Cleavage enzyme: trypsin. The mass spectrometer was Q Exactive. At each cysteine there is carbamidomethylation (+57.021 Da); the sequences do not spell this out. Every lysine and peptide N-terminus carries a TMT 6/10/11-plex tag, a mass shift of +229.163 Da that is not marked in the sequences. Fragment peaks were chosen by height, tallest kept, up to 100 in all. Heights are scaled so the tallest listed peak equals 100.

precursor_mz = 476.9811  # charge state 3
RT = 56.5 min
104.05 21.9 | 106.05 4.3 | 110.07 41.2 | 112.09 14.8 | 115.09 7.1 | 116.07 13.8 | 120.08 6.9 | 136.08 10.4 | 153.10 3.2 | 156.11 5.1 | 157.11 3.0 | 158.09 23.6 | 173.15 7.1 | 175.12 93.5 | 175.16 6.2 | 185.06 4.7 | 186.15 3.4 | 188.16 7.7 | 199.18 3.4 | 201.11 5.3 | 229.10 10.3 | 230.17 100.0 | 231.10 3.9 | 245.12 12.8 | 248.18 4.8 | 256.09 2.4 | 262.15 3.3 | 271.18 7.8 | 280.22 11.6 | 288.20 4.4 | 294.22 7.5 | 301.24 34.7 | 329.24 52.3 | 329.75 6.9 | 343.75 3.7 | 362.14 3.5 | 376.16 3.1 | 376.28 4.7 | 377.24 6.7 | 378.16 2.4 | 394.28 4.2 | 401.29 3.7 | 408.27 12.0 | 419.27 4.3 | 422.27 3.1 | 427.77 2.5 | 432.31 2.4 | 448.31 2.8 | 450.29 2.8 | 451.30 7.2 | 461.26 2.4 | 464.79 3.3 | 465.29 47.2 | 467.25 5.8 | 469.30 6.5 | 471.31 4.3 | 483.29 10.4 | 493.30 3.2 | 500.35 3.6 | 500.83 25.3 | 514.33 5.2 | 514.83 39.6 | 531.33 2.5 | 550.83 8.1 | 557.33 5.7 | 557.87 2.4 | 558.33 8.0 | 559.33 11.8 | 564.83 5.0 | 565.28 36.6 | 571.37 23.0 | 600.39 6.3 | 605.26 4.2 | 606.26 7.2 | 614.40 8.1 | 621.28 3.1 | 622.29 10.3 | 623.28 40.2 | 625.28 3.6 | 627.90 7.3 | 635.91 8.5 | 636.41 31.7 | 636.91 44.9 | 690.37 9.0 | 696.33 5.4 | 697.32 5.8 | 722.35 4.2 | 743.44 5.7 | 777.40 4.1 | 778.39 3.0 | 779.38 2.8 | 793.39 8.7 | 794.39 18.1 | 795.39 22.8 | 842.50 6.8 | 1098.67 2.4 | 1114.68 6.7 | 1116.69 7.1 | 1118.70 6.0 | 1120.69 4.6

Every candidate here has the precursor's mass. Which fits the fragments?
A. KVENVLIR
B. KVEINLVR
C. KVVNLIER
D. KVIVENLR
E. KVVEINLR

Result: A, KVENVLIR. Matched b and y fragment ions: 12 for A, 8 for B, 6 for C, 8 for D and 8 for E.

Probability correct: 0.99
Annotation: 112.09: imm R-17, 157.11: y1-18, 158.09: y1-17, 175.12: y1, 230.17: intact tag, 271.18: y2-17, 288.20: y2, 294.22: b1^2+, 343.75: b2^2+, 401.29: y3, 408.27: b3^2+, 465.29: b4^2+, 471.31: prec-17^3+, 514.83: b5^2+, 571.37: b6^2+, 614.40: y5, 743.44: y6, 842.50: y7